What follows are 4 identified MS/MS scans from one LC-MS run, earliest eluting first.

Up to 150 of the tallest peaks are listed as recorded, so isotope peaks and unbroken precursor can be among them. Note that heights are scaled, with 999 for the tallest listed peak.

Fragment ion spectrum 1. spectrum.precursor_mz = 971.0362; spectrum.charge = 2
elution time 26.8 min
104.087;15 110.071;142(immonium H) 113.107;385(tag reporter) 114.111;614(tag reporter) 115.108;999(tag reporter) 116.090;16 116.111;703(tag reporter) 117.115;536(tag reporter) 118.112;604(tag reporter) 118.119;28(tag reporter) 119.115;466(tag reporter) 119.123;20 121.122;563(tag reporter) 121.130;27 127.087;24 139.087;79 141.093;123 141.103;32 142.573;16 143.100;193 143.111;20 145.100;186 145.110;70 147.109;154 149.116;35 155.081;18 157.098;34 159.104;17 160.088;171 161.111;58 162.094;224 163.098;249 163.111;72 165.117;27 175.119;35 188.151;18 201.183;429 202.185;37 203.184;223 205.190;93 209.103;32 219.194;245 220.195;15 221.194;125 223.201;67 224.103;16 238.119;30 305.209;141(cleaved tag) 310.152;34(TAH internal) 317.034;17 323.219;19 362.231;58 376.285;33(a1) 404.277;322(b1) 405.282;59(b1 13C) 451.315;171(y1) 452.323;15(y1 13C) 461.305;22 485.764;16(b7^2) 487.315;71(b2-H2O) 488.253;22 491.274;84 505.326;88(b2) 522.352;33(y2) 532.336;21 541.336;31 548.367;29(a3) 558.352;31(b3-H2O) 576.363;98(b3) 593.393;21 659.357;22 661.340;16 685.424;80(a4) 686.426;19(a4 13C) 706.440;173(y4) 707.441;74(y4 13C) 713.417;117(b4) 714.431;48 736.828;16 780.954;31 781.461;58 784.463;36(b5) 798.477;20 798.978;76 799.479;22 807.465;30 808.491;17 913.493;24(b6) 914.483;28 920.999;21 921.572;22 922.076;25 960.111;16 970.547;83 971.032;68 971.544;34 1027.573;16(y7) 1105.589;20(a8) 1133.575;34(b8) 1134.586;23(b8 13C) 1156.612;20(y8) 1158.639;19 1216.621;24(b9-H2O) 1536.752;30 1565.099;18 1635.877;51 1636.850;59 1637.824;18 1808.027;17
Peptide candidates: {"(+304.21)-VTAHAEGYTPSAK(+304.21) isolated at M+1": "99%"}
Modifications: an iTRAQ 8-plex tag on the N-terminus and an iTRAQ 8-plex tag on K13
Share of listed intensity explained: 61%
Bonds covered: 11 of 12
Taxon: Homo sapiens
Observed mass: 1940.058 Da (M+1 peak)

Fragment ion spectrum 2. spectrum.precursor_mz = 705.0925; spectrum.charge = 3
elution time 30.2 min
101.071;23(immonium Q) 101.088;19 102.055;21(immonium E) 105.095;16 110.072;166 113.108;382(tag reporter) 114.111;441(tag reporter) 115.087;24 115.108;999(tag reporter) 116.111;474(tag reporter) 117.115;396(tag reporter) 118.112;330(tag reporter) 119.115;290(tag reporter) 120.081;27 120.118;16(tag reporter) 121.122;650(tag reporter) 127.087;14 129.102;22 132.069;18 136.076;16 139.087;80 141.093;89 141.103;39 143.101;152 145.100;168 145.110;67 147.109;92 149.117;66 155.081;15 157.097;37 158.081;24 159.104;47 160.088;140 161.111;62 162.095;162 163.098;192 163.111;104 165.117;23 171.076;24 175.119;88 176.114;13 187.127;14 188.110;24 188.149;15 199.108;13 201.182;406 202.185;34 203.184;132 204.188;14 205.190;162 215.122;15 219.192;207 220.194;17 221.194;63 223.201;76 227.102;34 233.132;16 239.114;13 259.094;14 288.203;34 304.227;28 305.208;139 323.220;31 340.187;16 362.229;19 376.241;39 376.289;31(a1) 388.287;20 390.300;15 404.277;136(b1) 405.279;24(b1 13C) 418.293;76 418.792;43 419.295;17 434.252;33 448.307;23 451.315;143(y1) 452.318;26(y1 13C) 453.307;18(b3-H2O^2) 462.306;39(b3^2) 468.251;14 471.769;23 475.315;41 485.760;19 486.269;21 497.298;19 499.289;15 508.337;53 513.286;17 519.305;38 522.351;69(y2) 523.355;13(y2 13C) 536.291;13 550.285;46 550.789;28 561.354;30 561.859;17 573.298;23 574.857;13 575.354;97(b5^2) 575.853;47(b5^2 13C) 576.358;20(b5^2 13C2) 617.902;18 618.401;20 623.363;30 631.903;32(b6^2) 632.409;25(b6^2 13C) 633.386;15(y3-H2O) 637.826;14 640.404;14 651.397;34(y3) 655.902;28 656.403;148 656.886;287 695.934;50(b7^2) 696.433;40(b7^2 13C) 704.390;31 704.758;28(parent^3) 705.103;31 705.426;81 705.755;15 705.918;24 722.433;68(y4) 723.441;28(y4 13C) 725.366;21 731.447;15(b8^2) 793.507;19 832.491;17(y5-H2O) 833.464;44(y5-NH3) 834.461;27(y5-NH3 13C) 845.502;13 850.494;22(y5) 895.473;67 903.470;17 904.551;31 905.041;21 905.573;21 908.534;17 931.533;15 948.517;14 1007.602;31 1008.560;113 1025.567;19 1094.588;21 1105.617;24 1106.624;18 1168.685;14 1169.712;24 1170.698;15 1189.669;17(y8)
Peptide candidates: {"(+304.21)-VK(+304.21)SPELQAEAK(+304.21) isolated at M+1": "90%"}
Modifications: an iTRAQ 8-plex tag on the N-terminus, an iTRAQ 8-plex tag on K2 and an iTRAQ 8-plex tag on K11
Share of listed intensity explained: 48%
Bonds covered: 8 of 10
Taxon: Homo sapiens
Observed mass: 2112.256 Da (M+1 peak)

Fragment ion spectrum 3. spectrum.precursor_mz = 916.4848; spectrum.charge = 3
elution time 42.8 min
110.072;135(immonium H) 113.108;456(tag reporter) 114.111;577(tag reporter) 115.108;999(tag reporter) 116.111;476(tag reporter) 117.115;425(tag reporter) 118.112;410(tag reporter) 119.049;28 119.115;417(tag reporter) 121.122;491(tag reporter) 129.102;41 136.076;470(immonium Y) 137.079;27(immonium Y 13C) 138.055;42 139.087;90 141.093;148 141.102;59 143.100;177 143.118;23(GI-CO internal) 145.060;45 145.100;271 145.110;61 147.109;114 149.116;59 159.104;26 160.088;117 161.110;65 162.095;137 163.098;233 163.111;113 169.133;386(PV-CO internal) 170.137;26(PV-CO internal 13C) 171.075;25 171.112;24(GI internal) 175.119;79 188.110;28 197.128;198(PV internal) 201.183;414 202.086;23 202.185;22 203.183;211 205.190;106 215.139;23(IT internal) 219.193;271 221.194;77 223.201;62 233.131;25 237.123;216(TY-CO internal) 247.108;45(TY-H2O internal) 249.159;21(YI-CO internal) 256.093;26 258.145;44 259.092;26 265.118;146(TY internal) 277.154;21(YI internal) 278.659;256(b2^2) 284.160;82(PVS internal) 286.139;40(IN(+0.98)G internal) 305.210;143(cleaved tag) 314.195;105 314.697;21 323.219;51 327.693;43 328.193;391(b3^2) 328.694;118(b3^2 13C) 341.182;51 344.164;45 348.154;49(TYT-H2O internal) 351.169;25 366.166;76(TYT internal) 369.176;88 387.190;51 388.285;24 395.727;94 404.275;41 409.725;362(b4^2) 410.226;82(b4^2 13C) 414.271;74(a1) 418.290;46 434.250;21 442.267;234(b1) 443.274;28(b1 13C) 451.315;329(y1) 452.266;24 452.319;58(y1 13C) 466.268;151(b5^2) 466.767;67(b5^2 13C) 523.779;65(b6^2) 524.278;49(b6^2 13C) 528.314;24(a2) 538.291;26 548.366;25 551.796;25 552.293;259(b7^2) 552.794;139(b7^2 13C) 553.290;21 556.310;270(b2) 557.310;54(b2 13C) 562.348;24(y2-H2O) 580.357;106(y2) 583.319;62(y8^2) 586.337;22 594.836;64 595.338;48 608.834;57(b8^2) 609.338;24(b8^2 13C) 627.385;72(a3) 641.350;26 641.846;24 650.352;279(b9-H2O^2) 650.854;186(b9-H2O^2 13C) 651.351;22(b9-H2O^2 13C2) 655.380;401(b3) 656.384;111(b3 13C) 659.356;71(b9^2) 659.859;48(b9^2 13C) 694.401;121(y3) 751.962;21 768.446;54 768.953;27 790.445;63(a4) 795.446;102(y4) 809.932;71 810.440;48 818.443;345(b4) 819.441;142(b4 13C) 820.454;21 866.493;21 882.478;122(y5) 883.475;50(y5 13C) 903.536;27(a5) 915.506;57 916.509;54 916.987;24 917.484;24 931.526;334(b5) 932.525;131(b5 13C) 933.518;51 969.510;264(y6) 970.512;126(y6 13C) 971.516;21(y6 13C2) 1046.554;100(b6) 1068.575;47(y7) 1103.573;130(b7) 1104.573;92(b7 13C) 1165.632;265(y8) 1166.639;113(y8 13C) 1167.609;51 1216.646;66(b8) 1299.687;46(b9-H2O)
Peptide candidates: {"(+304.21)-HNVYIN(+0.98)GITYTPVSSTNEK(+304.21) isolated at M+1": "90%"}
Modifications: an iTRAQ 8-plex tag on the N-terminus, deamidation on N6 and an iTRAQ 8-plex tag on K19
Share of listed intensity explained: 74%
Bonds covered: 17 of 18
Taxon: Homo sapiens
Observed mass: 2746.433 Da (M+1 peak)

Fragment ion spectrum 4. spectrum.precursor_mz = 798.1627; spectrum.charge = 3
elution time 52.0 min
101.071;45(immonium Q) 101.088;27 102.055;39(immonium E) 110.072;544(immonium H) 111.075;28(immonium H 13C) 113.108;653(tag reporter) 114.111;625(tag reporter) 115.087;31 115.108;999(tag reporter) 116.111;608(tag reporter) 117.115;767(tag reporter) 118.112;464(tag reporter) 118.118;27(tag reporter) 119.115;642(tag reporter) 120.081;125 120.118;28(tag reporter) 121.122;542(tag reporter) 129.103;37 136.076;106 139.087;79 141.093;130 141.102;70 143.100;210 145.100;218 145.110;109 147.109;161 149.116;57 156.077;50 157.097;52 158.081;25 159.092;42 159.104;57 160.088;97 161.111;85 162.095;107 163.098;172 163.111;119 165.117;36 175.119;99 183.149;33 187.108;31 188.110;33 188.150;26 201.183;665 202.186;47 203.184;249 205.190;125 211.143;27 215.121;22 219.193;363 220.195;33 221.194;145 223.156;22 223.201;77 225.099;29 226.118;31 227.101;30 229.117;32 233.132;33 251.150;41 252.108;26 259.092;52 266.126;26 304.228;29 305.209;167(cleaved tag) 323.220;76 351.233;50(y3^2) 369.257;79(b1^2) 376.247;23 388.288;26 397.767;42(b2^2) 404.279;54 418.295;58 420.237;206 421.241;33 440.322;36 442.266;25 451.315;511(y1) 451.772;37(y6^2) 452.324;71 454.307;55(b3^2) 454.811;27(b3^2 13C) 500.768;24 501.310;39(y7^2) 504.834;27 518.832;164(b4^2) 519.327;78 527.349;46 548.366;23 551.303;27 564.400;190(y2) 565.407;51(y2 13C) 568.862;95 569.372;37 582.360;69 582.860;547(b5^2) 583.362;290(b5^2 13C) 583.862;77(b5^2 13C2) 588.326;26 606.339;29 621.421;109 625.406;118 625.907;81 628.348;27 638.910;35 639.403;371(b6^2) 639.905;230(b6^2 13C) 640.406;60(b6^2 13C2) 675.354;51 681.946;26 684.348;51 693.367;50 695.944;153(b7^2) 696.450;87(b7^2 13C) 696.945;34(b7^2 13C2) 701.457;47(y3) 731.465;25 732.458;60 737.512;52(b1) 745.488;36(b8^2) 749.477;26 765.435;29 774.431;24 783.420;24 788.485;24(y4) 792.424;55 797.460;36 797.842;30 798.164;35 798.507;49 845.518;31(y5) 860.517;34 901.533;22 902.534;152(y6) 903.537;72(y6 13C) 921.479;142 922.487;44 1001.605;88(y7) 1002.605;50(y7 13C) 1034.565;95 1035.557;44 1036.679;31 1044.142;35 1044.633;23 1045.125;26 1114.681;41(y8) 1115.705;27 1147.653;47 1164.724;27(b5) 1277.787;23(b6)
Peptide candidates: {"(+304.21)-K(+304.21)GLEQLLVGGSHLK(+304.21) isolated at M+1": "99%"}
Modifications: an iTRAQ 8-plex tag on the N-terminus, an iTRAQ 8-plex tag on K1 and an iTRAQ 8-plex tag on K14
Share of listed intensity explained: 58%
Bonds covered: 13 of 13
Taxon: Homo sapiens
Observed mass: 2391.466 Da (M+1 peak)

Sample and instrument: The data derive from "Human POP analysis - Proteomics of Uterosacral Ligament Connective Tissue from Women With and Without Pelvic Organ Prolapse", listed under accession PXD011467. The analysed material came from Homo sapiens. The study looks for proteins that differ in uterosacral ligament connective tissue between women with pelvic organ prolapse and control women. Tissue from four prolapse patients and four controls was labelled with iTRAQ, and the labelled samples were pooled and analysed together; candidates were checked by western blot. The sample: material: uterosacral ligament connective tissue. The protein sample was treated with trypsin for digestion. Data acquired on Q Exactive.